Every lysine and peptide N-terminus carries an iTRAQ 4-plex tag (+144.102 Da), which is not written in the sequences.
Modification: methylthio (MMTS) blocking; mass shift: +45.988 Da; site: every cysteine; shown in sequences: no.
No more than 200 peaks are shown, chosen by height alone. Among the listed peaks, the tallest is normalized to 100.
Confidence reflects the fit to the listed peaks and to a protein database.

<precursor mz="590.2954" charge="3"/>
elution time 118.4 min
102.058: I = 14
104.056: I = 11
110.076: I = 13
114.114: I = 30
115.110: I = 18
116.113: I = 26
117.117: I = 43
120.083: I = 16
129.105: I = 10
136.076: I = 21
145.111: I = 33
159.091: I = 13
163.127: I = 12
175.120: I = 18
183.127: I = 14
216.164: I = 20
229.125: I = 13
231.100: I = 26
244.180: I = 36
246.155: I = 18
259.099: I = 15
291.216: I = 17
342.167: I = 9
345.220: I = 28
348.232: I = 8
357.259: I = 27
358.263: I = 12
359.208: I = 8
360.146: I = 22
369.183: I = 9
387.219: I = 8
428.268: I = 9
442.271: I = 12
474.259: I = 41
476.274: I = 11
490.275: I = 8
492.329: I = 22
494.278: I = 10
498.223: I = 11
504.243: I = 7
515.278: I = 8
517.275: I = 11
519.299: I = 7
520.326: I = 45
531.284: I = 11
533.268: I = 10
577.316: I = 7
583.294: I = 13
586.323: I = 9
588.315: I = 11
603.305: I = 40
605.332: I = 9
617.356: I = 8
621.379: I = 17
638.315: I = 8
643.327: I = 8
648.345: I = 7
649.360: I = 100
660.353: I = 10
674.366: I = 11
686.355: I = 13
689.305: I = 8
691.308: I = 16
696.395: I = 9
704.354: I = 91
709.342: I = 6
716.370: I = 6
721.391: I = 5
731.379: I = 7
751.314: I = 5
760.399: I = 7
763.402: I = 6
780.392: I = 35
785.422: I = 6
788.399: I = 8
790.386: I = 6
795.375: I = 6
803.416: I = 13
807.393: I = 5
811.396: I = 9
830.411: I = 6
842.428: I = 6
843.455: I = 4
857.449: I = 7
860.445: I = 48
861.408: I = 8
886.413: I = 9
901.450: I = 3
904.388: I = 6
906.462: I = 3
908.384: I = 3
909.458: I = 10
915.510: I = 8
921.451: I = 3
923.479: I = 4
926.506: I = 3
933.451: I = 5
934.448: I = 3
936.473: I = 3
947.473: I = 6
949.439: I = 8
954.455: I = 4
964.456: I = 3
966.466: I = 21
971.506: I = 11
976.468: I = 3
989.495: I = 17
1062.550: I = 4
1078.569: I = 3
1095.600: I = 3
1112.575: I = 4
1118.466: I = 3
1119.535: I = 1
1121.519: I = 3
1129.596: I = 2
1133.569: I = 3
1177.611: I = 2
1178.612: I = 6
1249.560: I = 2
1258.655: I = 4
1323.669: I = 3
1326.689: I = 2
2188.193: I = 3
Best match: VLYEMEGVTEEVAR, secure
PTMs: only the fixed ones | Monoisotopic mass: 1767.8835 Da | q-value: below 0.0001 | Protein: Large ribosomal subunit protein uL16 (rplP, B5ELY6) | Position in protein: 102-115 | Stretches of unproven order: none
Fragment ions: 104.056 is imm. M; 114.114 is tag reporter; 115.110 is tag reporter; 116.113 is tag reporter; 117.117 is tag reporter; 136.076 is imm. Y; 175.120 is y1; 229.125 is y2-17; 244.180 is b1; 246.155 is y2; 345.220 is y3; 357.259 is b2; 358.263 is b2 M+1; 474.259 is y4; 492.329 is a3; 520.326 is b3; 603.305 is y5; 649.360 is b4; 686.355 is y6-18; 704.354 is y6; 780.392 is b5; 785.422 is y7-18; 803.416 is y7; 842.428 is y8-18; 860.445 is y8; 909.458 is b6; 966.466 is b7; 989.495 is y9; 1249.560 is y11

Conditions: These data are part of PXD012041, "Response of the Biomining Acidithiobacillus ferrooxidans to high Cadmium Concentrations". Source organism: Acidithiobacillus ferrooxidans ATCC 53993. The sample: strain: ATCC 53993; material: cells; itraq mix: control (114), adapted to 100 mM CdSO4 (115), 60 min shock in 75 mM CdSO4 (116). The proteins were cleaved with trypsin. The instrument in this experiment was TripleTOF 5600.